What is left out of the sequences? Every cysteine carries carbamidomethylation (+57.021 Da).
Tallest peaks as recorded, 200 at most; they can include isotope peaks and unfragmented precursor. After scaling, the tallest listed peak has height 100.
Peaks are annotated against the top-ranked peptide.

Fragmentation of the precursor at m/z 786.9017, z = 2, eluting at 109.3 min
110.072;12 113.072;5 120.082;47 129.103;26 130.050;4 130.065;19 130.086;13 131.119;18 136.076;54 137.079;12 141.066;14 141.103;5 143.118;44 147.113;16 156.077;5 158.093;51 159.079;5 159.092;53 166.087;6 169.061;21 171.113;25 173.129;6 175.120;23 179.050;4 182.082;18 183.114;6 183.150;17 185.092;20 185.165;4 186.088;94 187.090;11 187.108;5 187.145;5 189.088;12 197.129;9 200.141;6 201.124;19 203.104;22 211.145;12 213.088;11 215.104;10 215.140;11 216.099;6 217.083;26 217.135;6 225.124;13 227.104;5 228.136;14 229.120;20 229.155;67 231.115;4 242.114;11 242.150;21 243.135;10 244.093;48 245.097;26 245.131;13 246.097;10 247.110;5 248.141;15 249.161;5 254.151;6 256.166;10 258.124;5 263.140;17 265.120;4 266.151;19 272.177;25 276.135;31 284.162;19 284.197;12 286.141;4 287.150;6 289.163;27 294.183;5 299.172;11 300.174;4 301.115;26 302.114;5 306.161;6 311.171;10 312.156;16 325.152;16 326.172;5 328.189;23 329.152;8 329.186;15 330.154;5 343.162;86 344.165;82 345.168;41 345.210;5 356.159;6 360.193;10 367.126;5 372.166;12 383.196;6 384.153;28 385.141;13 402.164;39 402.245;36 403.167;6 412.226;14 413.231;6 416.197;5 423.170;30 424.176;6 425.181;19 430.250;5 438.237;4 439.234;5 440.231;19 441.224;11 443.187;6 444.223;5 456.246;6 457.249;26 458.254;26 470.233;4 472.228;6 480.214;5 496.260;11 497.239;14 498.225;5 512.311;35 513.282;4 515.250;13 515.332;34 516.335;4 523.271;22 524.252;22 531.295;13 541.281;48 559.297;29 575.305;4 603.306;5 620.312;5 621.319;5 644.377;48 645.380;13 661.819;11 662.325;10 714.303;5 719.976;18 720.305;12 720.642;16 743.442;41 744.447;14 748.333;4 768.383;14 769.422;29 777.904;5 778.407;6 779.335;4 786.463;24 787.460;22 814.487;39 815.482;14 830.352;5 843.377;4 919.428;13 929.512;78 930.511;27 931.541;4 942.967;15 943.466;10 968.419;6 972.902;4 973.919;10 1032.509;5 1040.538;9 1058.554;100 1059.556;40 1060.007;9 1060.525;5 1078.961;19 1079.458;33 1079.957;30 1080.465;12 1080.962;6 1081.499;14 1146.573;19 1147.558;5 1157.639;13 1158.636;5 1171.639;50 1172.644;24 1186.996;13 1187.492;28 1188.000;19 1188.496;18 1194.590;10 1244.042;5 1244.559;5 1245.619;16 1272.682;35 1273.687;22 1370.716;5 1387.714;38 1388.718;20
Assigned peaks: y1 +R at 175.120; y2 +N at 289.163; y3 +I at 402.245; y4 +I at 515.332; y5 +E at 644.377; y6 +V at 743.442; y7 +A at 814.487; y8 +D at 929.512; y9 +E at 1058.554; y10 +L at 1171.639; y11 +T at 1272.682; y12 +D at 1387.714; b2 +NA at 186.088; b3 +D at 301.115; b4 +T at 402.164; b5 +L at 515.250; b8 +EDA at 830.352; y9-H2O at 1040.538; b2-NH3 at 169.061; b4-H2O at 384.153; b4-NH3 at 385.141; b5-H2O at 497.239; b5-NH3 at 498.225; a2 at 158.093; prec-H2O^2+ at 777.904; int. DAV at 286.141; b2 isotope at 187.090; b4 isotope at 403.167; y4 isotope at 516.335; y5 isotope at 645.380; y6 isotope at 744.447; prec-H2O^2+ isotope at 778.407; y8 isotope at 930.511; y9 isotope at 1059.556; y10 isotope at 1172.644; y11 isotope at 1273.687; y12 isotope at 1388.718
Top hit: NADTLEDAVEIINR
Confidence in the match: secure, 99%
Modified residues: none | Elemental formula: C65H109N19O26 | Precursor error: +6.2 ppm | Explained intensity: 31% | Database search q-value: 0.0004 | Protein: methylmalonate-semialdehyde dehydrogenase (CoA acylating) (NEMVEDRAFT_v1g177644, A7RGP1) | Protein positions: 423-436 | Protein's organism: Nematostella vectensis | Residues the ladder does not order: N1-A2

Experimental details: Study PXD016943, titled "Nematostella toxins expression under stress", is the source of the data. Taxonomy: Nematostella vectensis. Experimental condition: material: whole polyps (3 females pooled); strain: North Carolina population; treatment: control (20 °C, normal conditions). The proteins had been digested by trypsin. Fragmentation by HCD; spectra measured on Q Exactive.